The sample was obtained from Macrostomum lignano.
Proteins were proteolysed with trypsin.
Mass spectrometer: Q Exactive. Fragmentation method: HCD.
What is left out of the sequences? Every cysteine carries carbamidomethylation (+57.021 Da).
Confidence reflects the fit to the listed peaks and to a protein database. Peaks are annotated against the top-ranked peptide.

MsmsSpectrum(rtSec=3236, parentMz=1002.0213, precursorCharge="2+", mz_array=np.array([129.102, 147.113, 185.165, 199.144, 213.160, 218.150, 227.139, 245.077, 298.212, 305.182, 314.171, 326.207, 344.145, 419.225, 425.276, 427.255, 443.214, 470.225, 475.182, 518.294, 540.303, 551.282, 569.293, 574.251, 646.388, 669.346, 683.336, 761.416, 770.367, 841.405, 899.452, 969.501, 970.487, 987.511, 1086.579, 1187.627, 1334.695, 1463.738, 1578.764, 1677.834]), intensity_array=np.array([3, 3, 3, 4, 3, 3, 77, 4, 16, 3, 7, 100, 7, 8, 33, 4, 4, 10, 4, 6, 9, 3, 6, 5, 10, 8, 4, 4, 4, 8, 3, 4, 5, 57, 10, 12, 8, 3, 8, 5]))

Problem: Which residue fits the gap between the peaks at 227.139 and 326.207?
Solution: The residue matching the gap of 99.068 is valine (V), residue mass 99.068.

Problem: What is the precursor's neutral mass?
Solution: Take the m/z, subtract 1.00728, multiply what remains by 2, and you get 2002.028 Da.

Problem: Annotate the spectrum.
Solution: 147.113: y1 +K, 218.150: y2 +A, 305.182: y3 +S, 419.225: y4 +N, 518.294: y5 +V, 646.388: y6 +K, 761.416: y7 +D, 987.511: y9 +PE, 1086.579: y10 +V, 1187.627: y11 +T, 1334.695: y12 +F, 1463.738: y13 +E, 1578.764: y14 +D, 1677.834: y15 +V, 227.139: b2 +[+42.0106]-AL, 326.207: b3 +V, 425.276: b4 +V, 540.303: b5 +D, 669.346: b6 +E, 129.102: y1-H2O, 969.501: y9-H2O, 970.487: y9-NH3, 899.452: b8-H2O, 199.144: a2, 298.212: a3, 185.165: internal LV-CO, 213.160: internal LV, 245.077: internal DE, 314.171: internal VVD, 344.145: internal VDE, 427.255: internal LVVD, 443.214: internal VVDE, 470.225: internal PEDK, 569.293: internal PEDKV, 683.336: internal PEDKVN

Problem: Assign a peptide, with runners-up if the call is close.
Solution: [+42.0106]-ALVVDEFTVPEDKVNSAK, near certain